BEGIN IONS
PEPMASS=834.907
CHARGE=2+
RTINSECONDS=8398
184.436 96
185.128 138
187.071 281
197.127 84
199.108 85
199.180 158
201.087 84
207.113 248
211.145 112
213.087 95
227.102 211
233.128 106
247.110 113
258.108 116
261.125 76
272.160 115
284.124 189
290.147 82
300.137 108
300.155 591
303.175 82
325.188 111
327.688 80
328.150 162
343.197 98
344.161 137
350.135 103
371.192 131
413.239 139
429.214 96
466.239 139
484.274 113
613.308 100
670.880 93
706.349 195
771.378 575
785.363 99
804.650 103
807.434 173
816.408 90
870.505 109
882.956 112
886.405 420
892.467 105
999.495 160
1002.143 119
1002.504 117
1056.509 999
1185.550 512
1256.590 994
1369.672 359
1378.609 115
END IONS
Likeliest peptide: DAILAEGIDSAFYQR, 0.90
PTMs: none | Calculated monoisotopic mass: 1667.8155 Da | Cleavages seen: 10 of 14 | Species: Chlorobaculum tepidum | Order not shown by the fragments: D1-A2, E6-G7, S10-A11, Q14-R15
Identified fragments: int AI = 185.128 | b2 = 187.071 | int AE = 201.087 | int AEG = 258.108 | a3 = 272.160 | b3 = 300.155 | y2 = 303.175 | int LAEG = 371.192 | b4 = 413.239 | y3 = 466.239 | b5 = 484.274 | y6 = 771.378 | y7 = 886.405 | y8 = 999.495 | b11 = 1056.509 | y10 = 1185.550 | y11 = 1256.590 | y12 = 1369.672

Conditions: Species of origin: Chlorobaculum tepidum TLS. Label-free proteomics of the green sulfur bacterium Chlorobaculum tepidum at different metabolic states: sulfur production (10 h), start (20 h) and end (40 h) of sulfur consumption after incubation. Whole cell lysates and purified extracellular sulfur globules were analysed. The sample: material: whole cell lysate; time: 20 hours post incubation. Cleaved with trypsin. Dissociation method: HCD.